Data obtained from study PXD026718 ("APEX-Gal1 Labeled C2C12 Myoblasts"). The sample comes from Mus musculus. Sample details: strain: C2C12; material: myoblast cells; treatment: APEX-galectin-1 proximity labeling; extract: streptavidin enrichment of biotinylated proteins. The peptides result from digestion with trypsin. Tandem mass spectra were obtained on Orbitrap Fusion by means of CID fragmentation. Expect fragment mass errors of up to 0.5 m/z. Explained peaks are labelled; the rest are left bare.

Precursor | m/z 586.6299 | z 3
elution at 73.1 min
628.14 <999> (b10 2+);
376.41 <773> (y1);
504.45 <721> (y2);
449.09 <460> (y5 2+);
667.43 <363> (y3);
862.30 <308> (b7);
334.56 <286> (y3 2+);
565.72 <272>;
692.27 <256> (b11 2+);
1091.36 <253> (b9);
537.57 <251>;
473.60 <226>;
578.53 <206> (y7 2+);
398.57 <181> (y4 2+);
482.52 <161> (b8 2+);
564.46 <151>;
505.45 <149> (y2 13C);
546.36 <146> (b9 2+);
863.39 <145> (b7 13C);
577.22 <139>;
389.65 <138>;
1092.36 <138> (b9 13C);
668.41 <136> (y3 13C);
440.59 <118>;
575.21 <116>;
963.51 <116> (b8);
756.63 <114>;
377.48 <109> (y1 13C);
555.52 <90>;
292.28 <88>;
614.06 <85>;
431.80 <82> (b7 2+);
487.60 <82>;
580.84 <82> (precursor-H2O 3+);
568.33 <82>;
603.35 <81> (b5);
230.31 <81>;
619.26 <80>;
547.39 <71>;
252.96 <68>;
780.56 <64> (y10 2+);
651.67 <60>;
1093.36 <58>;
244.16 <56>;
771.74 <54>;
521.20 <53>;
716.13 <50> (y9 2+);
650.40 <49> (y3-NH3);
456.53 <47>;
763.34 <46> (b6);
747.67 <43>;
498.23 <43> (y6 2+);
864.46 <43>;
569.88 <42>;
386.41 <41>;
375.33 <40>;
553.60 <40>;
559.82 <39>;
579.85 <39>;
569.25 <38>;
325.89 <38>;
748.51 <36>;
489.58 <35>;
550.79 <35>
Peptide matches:
  VVEQM[Oxidation]C[Carbamidomethyl]VTQYQK[TMT6plex] [very high, 99%]
Modified residues: oxidation on M5, carbamidomethylation on C6 and a TMT 6/10/11-plex tag on K12; Formula: C72[13C]4H125N18[15N]O24S2; Calculated mass: 1756.8691 Da; Precursor mass error: -0.7 ppm; Cleavages seen: 9 of 11; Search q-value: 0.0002